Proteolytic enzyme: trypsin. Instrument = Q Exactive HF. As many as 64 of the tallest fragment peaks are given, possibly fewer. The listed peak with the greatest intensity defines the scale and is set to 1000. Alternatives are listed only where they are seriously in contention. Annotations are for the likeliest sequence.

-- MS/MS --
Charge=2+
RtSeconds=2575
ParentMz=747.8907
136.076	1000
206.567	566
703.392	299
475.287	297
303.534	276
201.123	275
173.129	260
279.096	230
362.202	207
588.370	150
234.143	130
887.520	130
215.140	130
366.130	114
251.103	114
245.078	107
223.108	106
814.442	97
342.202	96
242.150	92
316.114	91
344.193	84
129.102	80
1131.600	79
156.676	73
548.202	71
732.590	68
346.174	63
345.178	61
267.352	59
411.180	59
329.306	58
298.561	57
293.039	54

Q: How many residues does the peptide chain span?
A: 13 amino acid residues.

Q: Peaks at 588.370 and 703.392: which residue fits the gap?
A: The interval measures 115.022 and matches aspartate (D), residue mass 115.027.

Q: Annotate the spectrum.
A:
y2 +SK	234.143
y3 +Q	362.202
y4 +L	475.287
y5 +I	588.370
y6 +D	703.392
y8 +AI	887.520
y10 +DE	1131.600
b2 +IS	201.123
y1-H2O	129.102
y3-H2O	344.193
y3-NH3	345.178
b3-H2O	346.174
a2	173.129
SY-CO internal	223.108
LQ internal	242.150
DE internal	245.078
SY internal	251.103
YD internal	279.096
DEA internal	316.114
IDI internal	342.202
SYD internal	366.130
imm Y	136.076

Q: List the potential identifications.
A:
  ISYDEAIDILQSK (99%)

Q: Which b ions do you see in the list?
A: b2.

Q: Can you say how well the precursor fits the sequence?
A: With a calculated m/z of 747.8879, the error comes to +3.7 ppm.

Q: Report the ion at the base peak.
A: m/z 136.076 represents imm Y, namely the immonium ion of tyrosine.

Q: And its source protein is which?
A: Asparagine--tRNA ligase (asnS, Q8U4D3), residues 282 to 294.